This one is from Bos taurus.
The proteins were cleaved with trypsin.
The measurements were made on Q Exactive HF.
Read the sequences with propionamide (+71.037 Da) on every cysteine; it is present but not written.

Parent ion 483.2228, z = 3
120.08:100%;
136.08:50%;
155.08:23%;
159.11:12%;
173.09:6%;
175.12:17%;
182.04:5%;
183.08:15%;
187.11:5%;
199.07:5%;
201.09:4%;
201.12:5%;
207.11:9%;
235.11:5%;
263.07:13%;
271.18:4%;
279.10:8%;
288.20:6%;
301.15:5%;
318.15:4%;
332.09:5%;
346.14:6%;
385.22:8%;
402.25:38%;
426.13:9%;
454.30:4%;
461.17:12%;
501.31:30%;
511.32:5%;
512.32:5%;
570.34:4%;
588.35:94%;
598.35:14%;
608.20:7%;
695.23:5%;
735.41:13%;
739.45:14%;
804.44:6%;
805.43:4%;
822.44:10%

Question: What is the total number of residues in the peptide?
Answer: It contains 12 residues.

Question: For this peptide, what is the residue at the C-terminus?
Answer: Arginine (R)

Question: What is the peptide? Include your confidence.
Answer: EAYDM[Oxidation]SFSVNLR (confidence 99%)

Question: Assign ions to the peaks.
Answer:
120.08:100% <imm. F>;
136.08:50% <imm. Y>;
155.08:23% <unknown>;
159.11:12% <SV-CO internal>;
173.09:6% <a2>;
175.12:17% <y1>;
182.04:5% <unknown>;
183.08:15% <b2-H2O>;
187.11:5% <SV internal>;
199.07:5% <unknown>;
201.09:4% <b2>;
201.12:5% <unknown>;
207.11:9% <AY-CO internal>;
235.11:5% <AY internal>;
263.07:13% <DM[Oxidation] internal>;
271.18:4% <y2-NH3>;
279.10:8% <YD internal>;
288.20:6% <y2>;
301.15:5% <SVN internal>;
318.15:4% <unknown>;
332.09:5% <unknown>;
346.14:6% <b3-H2O>;
385.22:8% <y3-NH3>;
402.25:38% <y3>;
426.13:9% <YDM[Oxidation] internal>;
454.30:4% <unknown>;
461.17:12% <b4-H2O>;
501.31:30% <y4>;
511.32:5% <unknown>;
512.32:5% <unknown>;
570.34:4% <y5-H2O>;
588.35:94% <y5>;
598.35:14% <unknown>;
608.20:7% <b5-H2O>;
695.23:5% <b6-H2O>;
735.41:13% <y6>;
739.45:14% <unknown>;
804.44:6% <y7-H2O>;
805.43:4% <y7-NH3>;
822.44:10% <y7>
Probably mixed in: LREILNISGPPLK (3+, m/z 483.96): y4 454.30, y5 511.32, b4 512.32, y6 598.35, b6 739.45